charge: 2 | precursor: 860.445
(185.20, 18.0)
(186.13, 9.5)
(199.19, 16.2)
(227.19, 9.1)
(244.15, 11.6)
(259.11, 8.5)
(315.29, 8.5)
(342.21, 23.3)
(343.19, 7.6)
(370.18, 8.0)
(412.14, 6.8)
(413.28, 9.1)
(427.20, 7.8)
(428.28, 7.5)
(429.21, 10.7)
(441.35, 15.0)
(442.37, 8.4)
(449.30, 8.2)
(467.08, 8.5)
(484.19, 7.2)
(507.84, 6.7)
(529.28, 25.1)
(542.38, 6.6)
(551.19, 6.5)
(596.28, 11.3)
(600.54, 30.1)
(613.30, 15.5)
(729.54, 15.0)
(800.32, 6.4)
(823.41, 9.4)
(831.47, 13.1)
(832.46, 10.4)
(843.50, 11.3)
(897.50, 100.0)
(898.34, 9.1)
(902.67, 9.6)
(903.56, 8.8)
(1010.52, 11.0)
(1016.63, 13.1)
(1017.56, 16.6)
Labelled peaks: [(897.50, "y_8"), (600.54, "y_5"), (529.28, "y_4"), (342.21, "a_4"), (185.20, "b_2"), (613.30, "b_6"), (596.28, "b_6-17"), (1010.52, "y_9"), (823.41, "b_8"), (898.34, "y_8 M+1"), (449.30, "y_8^2+"), (370.18, "b_4"), (484.19, "b_5"), (800.32, "y_7")]
Assignment: ALGQNEPLPAEAPWAR - 0.99
Mods: none
Calculated mass: 1718.8740 Da
Bonds covered: 9 of 15
Source protein: Rho guanine nucleotide exchange factor 2 (Arhgef2, Q60875)
Residues: 861-876
Protein's organism: Mus musculus
Measured neutral mass: 1718.875 Da
Specificity: one end was not made by the enzyme

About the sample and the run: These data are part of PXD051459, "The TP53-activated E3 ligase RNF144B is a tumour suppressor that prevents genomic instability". The sample derives from Mus musculus. Sample details: material: oncogene-expressing (E1A, HRas G12V) mouse embryonic fibroblasts; genotype: Rnf144b knockdown (shRNA); medium: DMEM with 10% FBS. Enzyme used for proteolysis: trypsin. Fragmentation was carried out by HCD, with Orbitrap Eclipse as the instrument. Low-resolution MS/MS; allow 0.5 m/z on fragment masses.